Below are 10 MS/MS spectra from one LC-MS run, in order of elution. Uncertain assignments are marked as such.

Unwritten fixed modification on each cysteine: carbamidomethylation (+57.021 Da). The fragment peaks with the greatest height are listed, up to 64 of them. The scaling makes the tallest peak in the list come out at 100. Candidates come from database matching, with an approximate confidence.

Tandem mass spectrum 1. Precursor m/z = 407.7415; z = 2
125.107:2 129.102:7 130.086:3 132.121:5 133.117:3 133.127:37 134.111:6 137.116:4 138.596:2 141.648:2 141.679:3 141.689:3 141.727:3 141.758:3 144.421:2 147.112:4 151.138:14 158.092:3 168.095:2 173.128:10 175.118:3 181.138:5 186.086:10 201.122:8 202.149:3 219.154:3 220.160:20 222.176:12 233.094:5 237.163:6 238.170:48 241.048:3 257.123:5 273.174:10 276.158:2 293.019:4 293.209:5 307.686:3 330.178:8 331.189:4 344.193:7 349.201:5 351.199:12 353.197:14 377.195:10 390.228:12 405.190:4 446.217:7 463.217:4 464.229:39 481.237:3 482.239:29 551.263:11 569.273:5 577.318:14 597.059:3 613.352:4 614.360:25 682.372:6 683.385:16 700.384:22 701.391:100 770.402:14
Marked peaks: 151.14 y1 +K[+4.0251], 238.17 y2 +S, 353.20 y3 +D, 482.24 y4 +E, 614.36 y5 +K[+4.0251], 307.69 y5(2+), 701.39 y6 +S, 351.20 y6(2+), 201.12 b2 +IS, 577.32 b5 +K[+4.0251]ED, 133.13 y1-H2O, 134.11 y1-NH3, 220.16 y2-H2O, 464.23 y4-H2O, 683.39 y6-H2O, 173.13 a2, 331.19 SK[+4.0251]E-H2O internal, 349.20 SK[+4.0251]E internal, 377.20 K[+4.0251]ED internal
Match: ISK[+4.0251]EDSK[+4.0251], probability 0.99
Chemical formula: C33H51[2H]8N9O14
Theoretical neutral mass: 813.4684 Da
Precursor mass error: +0.1 ppm
Bond coverage: 6 of 6
Protein: Protein FRG1 (FRG1, Q14331)

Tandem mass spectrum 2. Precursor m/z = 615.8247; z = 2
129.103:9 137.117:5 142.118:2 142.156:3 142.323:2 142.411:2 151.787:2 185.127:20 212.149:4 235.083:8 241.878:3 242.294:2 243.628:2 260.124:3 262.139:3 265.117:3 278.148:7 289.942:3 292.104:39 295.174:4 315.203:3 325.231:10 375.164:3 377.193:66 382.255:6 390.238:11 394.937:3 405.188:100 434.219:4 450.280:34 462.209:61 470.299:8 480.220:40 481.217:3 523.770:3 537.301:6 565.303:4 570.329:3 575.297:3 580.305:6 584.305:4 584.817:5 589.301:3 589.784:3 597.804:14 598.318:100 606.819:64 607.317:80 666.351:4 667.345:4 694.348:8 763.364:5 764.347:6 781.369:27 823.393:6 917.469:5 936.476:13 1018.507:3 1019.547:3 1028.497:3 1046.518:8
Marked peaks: 185.13 y1 +R[+10.0083], 450.28 y3 +K[+8.0142]E, 565.30 y4 +D, 694.35 y5 +E, 823.39 y6 +E, 936.48 y7 +L, 295.17 b2 +QR[+10.0083], 537.30 b4 +LE, 666.35 b5 +E, 781.37 b6 +D, 917.47 b7 +K[+8.0142], 1046.52 b8 +E, 523.77 b8(2+), 278.15 b2-NH3, 763.36 b6-H2O, 764.35 b6-NH3, 1028.50 b8-H2O, 606.82 precursor-H2O(2+), 607.32 precursor-NH3(2+)
Match: QR[+10.0083]LEEDK[+8.0142]ER[+10.0083], probability 0.99
Chemical formula: C30[13C]18H83N7[15N]10O19
Theoretical neutral mass: 1229.6359 Da
Precursor mass error: -0.8 ppm
Bond coverage: 7 of 8
Protein: Ensconsin (MAP7, Q14244)

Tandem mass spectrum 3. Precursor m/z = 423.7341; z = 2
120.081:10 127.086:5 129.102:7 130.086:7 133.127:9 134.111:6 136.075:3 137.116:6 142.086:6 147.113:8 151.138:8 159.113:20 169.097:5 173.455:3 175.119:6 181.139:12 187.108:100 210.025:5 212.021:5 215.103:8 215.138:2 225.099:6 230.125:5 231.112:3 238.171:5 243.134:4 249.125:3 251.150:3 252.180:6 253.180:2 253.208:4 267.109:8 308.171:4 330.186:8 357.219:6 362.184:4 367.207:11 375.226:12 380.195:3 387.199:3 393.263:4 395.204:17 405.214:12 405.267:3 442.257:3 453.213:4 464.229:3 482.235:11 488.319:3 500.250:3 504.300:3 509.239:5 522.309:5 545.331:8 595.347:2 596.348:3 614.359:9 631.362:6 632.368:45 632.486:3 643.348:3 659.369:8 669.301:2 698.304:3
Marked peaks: 151.14 y1 +K[+4.0251], 238.17 y2 +S, 375.23 y3 +H, 488.32 y4 +L, 545.33 y5 +G, 632.37 y6 +S, 215.10 b2 +DV, 133.13 y1-H2O, 134.11 y1-NH3, 357.22 y3-H2O, 614.36 y6-H2O, 308.17 y6-NH3(2+), 187.11 a2, 225.10 HS internal, 251.15 LH internal, 395.20 SGLH internal
Match: DVSGLHSK[+4.0251], probability 0.99
Chemical formula: C35H55[2H]4N11O13
Theoretical neutral mass: 845.4545 Da
Precursor mass error: -1.0 ppm
Bond coverage: 6 of 7
Protein: Kinesin-like protein KIF11 (KIF11, P52732)

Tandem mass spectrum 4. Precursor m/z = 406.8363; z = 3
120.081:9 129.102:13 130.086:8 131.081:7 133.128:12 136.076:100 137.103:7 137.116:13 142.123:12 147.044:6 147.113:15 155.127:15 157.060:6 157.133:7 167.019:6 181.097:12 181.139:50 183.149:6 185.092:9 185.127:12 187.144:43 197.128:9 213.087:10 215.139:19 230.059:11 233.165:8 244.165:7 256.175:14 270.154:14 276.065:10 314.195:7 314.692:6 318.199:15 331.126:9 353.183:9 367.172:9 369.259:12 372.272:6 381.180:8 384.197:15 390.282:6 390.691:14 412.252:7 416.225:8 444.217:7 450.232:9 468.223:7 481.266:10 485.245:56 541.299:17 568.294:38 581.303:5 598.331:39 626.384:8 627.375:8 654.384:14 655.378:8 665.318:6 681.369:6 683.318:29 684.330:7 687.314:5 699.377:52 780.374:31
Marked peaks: 181.14 y1 +R[+6.0201], 318.20 y2 +H, 481.27 y3 +Y, 568.29 y4 +S, 683.32 y5 +D, 780.37 y6 +P, 390.69 y6(2+), 136.08 Y immonium
Match: YCDPDSYHR[+6.0201], probability 0.99
Chemical formula: C45[13C]6H69N15O18S
Theoretical neutral mass: 1217.4867 Da
Precursor mass error: +0.3 ppm
Bond coverage: 6 of 8
Protein: Splicing factor U2AF 65 kDa subunit (U2AF2, P26368)

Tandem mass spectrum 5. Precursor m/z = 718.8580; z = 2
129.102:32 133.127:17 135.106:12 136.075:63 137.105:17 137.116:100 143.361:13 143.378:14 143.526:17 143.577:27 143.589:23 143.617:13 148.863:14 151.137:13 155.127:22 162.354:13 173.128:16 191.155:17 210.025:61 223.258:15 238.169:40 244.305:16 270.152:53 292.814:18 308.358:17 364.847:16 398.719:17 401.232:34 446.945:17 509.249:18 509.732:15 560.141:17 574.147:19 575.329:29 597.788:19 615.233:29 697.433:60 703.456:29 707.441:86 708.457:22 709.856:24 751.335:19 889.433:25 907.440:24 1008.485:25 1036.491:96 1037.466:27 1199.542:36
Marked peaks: 151.14 y1 +K[+4.0251], 238.17 y2 +S, 401.23 y3 +Y, 575.33 b5, 907.44 b8 +NMS, 1036.49 b9 +E, 1199.54 b10 +Y, 133.13 y1-H2O, 889.43 b8-H2O, 509.73 b9-H2O(2+), 173.13 a2, 1008.49 a9, 709.86 precursor-H2O(2+), 136.08 Y immonium
Match: SIR[+6.0201]PDNMSEYSK[+4.0251], probability 0.70; or other, probability 0.30

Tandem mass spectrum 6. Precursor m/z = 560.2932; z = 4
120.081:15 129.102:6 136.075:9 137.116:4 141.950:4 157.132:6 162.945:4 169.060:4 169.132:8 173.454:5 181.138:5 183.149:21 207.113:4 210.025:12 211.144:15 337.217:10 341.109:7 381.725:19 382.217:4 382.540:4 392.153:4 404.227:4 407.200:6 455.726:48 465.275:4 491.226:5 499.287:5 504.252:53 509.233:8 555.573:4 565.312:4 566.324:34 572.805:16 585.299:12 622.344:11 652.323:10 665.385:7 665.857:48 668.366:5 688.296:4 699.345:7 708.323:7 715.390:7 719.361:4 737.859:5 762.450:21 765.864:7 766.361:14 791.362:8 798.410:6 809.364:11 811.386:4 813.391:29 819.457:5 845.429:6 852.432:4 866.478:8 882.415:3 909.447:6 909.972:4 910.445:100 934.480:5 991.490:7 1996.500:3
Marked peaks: 181.14 y1 +R[+6.0201], 845.43 y7, 572.81 y9(2+) +HR[+6.0201], 622.34 y10(2+) +V, 665.86 y11(2+) +S, 715.39 y12(2+) +V, 909.45 y16(2+), 652.32 y17(3+) +H, 708.32 b7, 809.36 b8 +T, 791.36 b8-H2O, 157.13 a2, 120.08 F immonium, 136.08 Y immonium
Match: ALVHDGDTVSVHR[+6.0201]PGFYAER[+6.0201], probability 0.90
Chemical formula: C86[13C]12H148N30O30
Theoretical neutral mass: 2237.1380 Da
Precursor mass error: +2.5 ppm
Bond coverage: 9 of 19
Protein: Phosphatidylinositol 4-phosphate 5-kinase type-1 alpha (PIP5K1A, Q99755)

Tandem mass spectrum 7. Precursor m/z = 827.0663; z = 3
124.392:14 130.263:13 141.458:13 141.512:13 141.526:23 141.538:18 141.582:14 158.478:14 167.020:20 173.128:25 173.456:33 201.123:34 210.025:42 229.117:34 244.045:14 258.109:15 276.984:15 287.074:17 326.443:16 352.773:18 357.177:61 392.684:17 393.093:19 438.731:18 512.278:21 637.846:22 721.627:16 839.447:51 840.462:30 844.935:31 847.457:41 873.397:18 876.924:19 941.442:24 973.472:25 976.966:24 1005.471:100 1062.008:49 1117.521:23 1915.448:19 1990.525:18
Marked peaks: 512.28 y4, 873.40 y7 +VM[+15.9949]D, 876.92 y15(2+), 941.44 y16(2+) +E, 976.97 y17(2+) +A, 1005.47 y18(2+) +G, 1062.01 y19(2+) +L, 229.12 b2 +VE, 357.18 b3 +Q, 973.47 y18-CH4SO(2+), 1117.52 y20-NH3(2+), 201.12 a2, 258.11 GAE internal
Match: VEQLGAEGNVEESQK[+8.0142]VM[+15.9949]DEVEK[+8.0142], probability 0.90
Chemical formula: C89[13C]12H167N23[15N]4O42S
Theoretical neutral mass: 2478.1767 Da
Precursor mass error: +0.2 ppm
Bond coverage: 8 of 21
Protein: Putative RNA-binding protein Luc7-like 2 (LUC7L2, Q9Y383)

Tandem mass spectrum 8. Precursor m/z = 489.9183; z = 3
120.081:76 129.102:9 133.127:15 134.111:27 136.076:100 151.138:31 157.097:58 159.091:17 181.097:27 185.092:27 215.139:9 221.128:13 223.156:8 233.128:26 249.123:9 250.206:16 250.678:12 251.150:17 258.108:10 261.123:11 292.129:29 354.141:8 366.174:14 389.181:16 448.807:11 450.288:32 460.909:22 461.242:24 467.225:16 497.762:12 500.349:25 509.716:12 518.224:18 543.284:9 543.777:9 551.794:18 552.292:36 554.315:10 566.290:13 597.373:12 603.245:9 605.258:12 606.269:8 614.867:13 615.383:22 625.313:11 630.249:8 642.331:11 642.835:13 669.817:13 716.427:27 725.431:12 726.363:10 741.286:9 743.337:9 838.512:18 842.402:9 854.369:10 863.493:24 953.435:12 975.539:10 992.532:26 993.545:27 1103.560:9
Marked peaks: 151.14 y1 +K[+4.0251], 250.21 y2 +V, 500.35 y4 +HL, 250.68 y4(2+), 716.43 y6 +TD, 863.49 y7 +F, 992.53 y8 +E, 642.33 y10(2+) +YQ, 460.91 y11(3+) +P, 185.09 b2 +SP, 605.26 b5 +YQE, 133.13 y1-H2O, 134.11 y1-NH3, 1103.56 y9-NH3, 551.79 y9-H2O(2+), 552.29 y9-NH3(2+), 157.10 a2, 221.13 FT-CO internal, 223.16 HL-CO internal, 233.13 PY-CO internal, 249.12 FT internal, 251.15 HL internal, 258.11 QE internal, 261.12 PY internal, 292.13 YQ internal, 354.14 TDH internal, 366.17 DHL internal, 389.18 PYQ internal, 467.23 TDHL internal, 518.22 PYQE internal, 120.08 F immonium, 136.08 Y immonium, 461.24 y11(3+) M+1, 642.84 y10(2+) M+1
Match: SPYQEFTDHLVK[+4.0251], probability 0.99
Chemical formula: C67H94[2H]4N16O21
Theoretical neutral mass: 1466.7344 Da
Precursor mass error: -0.9 ppm
Bond coverage: 8 of 11
Protein: Small ribosomal subunit protein uS5 (RPS2, P15880)

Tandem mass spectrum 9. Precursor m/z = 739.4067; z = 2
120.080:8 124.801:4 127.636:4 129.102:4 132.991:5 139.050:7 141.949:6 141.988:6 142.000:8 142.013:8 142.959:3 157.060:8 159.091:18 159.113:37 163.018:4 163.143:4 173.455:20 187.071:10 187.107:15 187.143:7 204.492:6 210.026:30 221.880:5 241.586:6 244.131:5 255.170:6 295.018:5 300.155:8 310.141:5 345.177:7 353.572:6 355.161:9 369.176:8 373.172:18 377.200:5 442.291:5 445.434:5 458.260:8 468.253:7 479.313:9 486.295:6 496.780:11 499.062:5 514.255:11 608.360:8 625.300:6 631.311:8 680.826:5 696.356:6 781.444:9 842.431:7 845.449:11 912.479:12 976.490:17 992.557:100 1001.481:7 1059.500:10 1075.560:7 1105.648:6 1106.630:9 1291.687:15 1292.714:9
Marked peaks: 479.31 y4, 608.36 y5 +E, 992.56 y9, 496.78 y9(2+), 1105.65 y10 +L, 1291.69 y12 +GE, 187.11 b2 +SV, 244.13 b3 +G, 373.17 b4 +E, 355.16 b4-H2O, 468.25 b5-H2O, 159.11 a2, 345.18 a4, 300.16 GEL internal, 514.26 PSTVE internal
Match: SVGELPSTVESLQK[+4.0251], probability 0.80; or other, probability 0.20

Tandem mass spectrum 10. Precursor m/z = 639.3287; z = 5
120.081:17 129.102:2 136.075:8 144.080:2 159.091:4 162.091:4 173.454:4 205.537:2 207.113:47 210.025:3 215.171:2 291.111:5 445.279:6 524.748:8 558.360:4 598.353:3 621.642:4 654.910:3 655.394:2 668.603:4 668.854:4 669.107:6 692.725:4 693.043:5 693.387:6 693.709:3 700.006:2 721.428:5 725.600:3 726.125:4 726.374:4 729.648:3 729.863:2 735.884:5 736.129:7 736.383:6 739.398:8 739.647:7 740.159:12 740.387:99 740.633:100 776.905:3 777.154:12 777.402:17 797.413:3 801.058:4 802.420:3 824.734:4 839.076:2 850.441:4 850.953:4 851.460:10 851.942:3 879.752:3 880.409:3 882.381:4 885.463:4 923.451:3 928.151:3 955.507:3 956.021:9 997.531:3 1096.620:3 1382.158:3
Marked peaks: 445.28 y3 +IFR[+10.0083], 558.36 y4 +I, 721.43 y5 +Y, 997.53 y7 +FE, 1096.62 y8 +V, 802.42 y12(2+), 850.95 y13(2+) +P, 956.02 y15(2+) +PI, 693.04 y16(3+) +R[+10.0083], 797.41 y19(3+) +PTD, 824.73 b21(3+), 882.38 b8-H2O, 207.11 a2, 120.08 F immonium, 136.08 Y immonium
Match: SFGTEDR[+10.0083]PTDR[+10.0083]PIPPR[+10.0083]DEVFEYIIFR[+10.0083], probability 0.85; or other, probability 0.15
Chemical formula: C119[13C]24H214N22[15N]16O43
Theoretical neutral mass: 3191.6058 Da
Precursor mass error: +0.4 ppm
Bond coverage: 10 of 25
Protein: Protein LSM14 homolog A (LSM14A, Q8ND56)

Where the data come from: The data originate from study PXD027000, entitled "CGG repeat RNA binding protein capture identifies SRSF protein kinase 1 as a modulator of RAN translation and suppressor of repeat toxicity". Sample source (organism): Homo sapiens. Triplex SILAC HEK293T, PP7-tagged RNA baits captured with PCP-3xFLAG on M2 FLAG beads; on-bead DTT reduction and trypsin digestion; 50 cm PepMap C18 nano-LC, 180 min gradient; Orbitrap Fusion. Conditions of this sample: strain: HEK293T; material: cells; extract: FLAG pull-down of PP7-tagged RNA. Digestion enzyme: trypsin. Measured on Orbitrap Fusion (HCD).